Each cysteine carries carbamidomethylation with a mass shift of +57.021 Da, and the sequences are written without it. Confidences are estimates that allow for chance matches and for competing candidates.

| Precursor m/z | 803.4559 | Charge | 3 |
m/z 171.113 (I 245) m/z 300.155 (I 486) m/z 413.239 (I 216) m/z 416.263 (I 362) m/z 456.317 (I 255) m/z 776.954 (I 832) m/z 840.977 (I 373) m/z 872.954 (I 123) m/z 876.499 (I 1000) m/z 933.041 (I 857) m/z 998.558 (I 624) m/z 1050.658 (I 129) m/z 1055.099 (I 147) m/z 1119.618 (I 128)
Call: AVELMLAQPSMIKRPVLDLGAR
Estimated confidence: high
Competing matches: -
Chemical formula: C106H186N30O29S2 | Theoretical neutral mass: 2407.3443 Da | Precursor error: +0.6 ppm | Matched intensity: 91% | Cleavages seen: 8 of 21 | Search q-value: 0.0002 | Stretches of unproven order: A1-V2, P9-D18, L19-R22
Ions assigned:
416.263,y(4)
776.954,y(14)++
840.977,y(15)++
876.499,y(16)++
933.041,y(17)++
998.558,y(18)++
1055.099,y(19)++
1119.618,y(20)++
171.113,b(2)
300.155,b(3)
413.239,b(4)

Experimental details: The sample originates from Pseudomonas putida KT2440. Sample details: strain: PaW85 (KT2440 isogenic); material: whole cells; genotype: wild type; medium: M9 glucose + casamino acids; time: mid-log phase. The digesting enzyme was trypsin. These spectra were measured on LTQ Orbitrap XL.